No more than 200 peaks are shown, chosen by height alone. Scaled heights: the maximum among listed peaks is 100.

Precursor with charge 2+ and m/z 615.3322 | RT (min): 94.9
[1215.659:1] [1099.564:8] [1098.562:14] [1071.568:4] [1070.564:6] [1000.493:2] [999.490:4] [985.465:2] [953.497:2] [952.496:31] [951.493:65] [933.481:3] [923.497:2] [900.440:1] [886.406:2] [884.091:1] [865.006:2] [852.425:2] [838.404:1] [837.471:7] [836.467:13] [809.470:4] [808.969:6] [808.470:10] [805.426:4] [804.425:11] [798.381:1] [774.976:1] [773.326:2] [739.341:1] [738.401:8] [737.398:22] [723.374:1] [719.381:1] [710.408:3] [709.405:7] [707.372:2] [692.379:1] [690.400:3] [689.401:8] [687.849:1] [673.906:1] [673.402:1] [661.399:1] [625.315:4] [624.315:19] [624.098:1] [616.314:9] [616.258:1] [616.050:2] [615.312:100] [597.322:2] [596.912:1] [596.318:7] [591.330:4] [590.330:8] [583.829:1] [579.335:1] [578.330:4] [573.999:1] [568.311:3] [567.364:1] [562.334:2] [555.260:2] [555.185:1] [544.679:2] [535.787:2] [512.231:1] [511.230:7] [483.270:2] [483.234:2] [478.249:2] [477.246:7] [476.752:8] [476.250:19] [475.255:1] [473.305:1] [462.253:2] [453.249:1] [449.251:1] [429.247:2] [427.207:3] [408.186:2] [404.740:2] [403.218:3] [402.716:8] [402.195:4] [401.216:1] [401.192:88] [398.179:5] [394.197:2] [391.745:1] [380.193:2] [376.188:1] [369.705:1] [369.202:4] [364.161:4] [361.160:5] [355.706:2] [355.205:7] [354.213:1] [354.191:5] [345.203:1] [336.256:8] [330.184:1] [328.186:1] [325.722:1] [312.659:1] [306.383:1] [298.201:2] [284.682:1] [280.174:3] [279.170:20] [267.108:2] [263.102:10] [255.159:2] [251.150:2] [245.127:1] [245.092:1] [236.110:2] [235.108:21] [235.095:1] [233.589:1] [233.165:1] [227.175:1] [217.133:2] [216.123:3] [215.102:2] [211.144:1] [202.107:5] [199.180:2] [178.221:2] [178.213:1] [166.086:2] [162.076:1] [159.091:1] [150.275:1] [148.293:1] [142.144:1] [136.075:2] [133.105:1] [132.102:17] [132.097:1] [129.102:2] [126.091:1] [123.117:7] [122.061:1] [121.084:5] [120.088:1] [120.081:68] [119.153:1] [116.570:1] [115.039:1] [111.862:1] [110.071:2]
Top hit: FPEHLLVDFL [almost certain, 99%]
Modified residues: none
Elemental formula: C61H88N12O15
Error: +0.5 ppm
Matched intensity: 55%
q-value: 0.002
Organism: Homo sapiens
Identified fragments: 132.10 is y1; 279.17 is y2; 394.20 is y3; 245.13 is b2; 511.23 is b4; 624.32 is b5; 312.66 is b5(2+); 737.40 is b6; 369.20 is b6(2+); 836.47 is b7; 951.49 is b8; 476.25 is b8(2+); 1098.56 is b9; 376.19 is y3-H2O; 475.26 is y4-H2O; 719.38 is b6-H2O; 933.48 is b8-H2O; 217.13 is a2; 483.23 is a4; 596.32 is a5; 709.41 is a6; 808.47 is a7; 923.50 is a8; 1070.56 is a9; 199.18 is internal LL-CO; 215.10 is internal VD; 227.18 is internal LL; 235.11 is internal DF-CO; 251.15 is internal HL; 263.10 is internal DF; 267.11 is internal EH; 328.19 is internal LVD; 364.16 is internal PEH; 380.19 is internal EHL; 477.25 is internal PEHL; 590.33 is internal PEHLL; 689.40 is internal PEHLLV; 110.07 is immonium H; 120.08 is immonium F; 121.08 is immonium F iso1; 133.11 is y1 iso1; 236.11 is internal DF-CO iso1; 280.17 is y2 iso1; 369.71 is b6(2+) iso1; 476.75 is b8(2+) iso1; 478.25 is internal PEHL iso1; 512.23 is b4 iso1; 591.33 is internal PEHLL iso1; 597.32 is a5 iso1; 625.32 is b5 iso1; 690.40 is internal PEHLLV iso1; 710.41 is a6 iso1; 738.40 is b6 iso1; 809.47 is a7 iso1; 837.47 is b7 iso1; 952.50 is b8 iso1; 953.50 is b8 iso2; 1071.57 is a9 iso1; 1099.56 is b9 iso1

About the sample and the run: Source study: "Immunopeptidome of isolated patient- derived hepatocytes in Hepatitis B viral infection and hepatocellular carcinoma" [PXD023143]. Species: Homo sapiens. Experimental condition: extract: HLA-I bound peptides (immunoprecipitation). Measurement was carried out with no protease digestion. The peptide ions were fragmented by HCD; the mass spectrometer was Orbitrap Fusion Lumos.